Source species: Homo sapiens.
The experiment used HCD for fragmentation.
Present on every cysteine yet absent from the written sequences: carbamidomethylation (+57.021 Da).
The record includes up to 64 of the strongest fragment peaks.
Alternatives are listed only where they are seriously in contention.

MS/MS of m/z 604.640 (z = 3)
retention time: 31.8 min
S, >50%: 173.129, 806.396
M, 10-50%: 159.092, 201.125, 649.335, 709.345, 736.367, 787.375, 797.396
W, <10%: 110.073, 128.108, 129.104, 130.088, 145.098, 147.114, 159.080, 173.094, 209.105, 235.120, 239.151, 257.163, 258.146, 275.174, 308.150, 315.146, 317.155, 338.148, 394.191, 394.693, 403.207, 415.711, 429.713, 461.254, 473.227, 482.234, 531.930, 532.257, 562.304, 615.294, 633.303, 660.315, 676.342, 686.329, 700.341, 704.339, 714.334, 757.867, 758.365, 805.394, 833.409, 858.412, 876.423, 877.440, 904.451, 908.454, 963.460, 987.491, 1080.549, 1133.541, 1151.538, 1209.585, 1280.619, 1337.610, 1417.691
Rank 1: SLPPHAETATASSTWQK
Chance of being right: 99%
Close rivals: none close
Calculated monoisotopic mass: 1810.8850 Da
Bonds covered: 13 of 16
Order not fixed by the main ion series: S1-L2, T8-A9, T10-A11
Explained peaks:
- 110.073: imm H
- 129.104: y1-H2O
- 130.088: y1-NH3
- 145.098: int TA-CO
- 147.114: y1
- 159.092: imm W
- 173.094: int TA
- 173.129: a2
- 201.125: b2
- 209.105: int HA
- 235.120: int PH
- 257.163: y2-H2O
- 258.146: y2-NH3
- 275.174: y2
- 315.146: int WQ
- 338.148: int HAE
- 461.254: y3
- 532.257: y10-NH3++
- 562.304: y4
- 633.303: int PPHAET
- 649.335: y5
- 700.341: y13-H2O++
- 709.345: y13++
- 736.367: y6
- 757.867: y14++
- 758.365: y14++ M+1
- 797.396: y15-H2O++
- 806.396: y15++
- 904.451: b9
- 908.454: y8
- 987.491: b10-H2O
- 1080.549: y10
- 1209.585: y11
- 1280.619: y12
- 1417.691: y13